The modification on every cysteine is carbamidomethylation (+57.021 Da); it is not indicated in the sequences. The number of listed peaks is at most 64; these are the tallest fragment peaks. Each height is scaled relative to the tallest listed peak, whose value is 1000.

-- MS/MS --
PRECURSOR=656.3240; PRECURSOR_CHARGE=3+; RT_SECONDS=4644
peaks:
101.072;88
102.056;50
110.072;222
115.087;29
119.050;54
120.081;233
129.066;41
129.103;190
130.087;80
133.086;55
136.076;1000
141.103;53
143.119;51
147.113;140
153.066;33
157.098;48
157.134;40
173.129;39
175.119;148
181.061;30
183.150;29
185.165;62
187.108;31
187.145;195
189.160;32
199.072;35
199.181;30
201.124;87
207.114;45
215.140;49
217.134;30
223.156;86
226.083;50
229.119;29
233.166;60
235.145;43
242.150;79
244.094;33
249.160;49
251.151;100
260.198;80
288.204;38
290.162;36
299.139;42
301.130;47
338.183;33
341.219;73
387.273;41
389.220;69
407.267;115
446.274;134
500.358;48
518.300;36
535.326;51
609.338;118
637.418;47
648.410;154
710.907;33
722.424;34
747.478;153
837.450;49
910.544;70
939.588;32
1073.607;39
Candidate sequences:
1. ENSK[+114.0429]SSM[+15.9949]YYVLQFLK (near certain)
Mods: a diglycine remnant of ubiquitin on K4 and oxidation on M7
Monoisotopic mass: 1965.9506 Da
Error: -0.2 ppm
Explained intensity: 52%
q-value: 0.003
Protein match: DNA-directed RNA polymerase III subunit RPC1 (POLR3A, O14802)
Measured neutral mass: 1965.950 Da
Residues the ladder does not order: E1-N2, S3-M7
Assigned peaks: imm. Q 101.07; a1 102.06; imm. F 120.08; y1-18 129.10; y1-17 130.09; imm. Y 136.08; y1 147.11; b2-18 226.08; internal LQ 242.15; b2 244.09; y2 260.20; internal VLQ 341.22; internal LQF 389.22; y3 407.27; y4-17 518.30; y4 535.33; y5 648.41; y6 747.48; y7 910.54; y8 1073.61

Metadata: In terms of species, the sample is from Homo sapiens. Lysis in SDC buffer, reduction/alkylation, trypsin/LysC digestion; basic reversed-phase fractionation into 96 fractions concatenated into pools; K-ε-GG antibody diGly enrichment; nanoLC (50 cm C18) on Q Exactive HF-X, DDA Top12 HCD for library. Recorded for this sample: strain: U2OS; material: cells; treatment: MG132 (proteasome inhibitor); dose: 10 µM; time: 4 h; medium: DMEM with 10% fetal bovine serum; extract: diGly (K-ε-GG) antibody enrichment; fraction: pool P2. Proteolysis was carried out with trypsin. Fragmentation = HCD.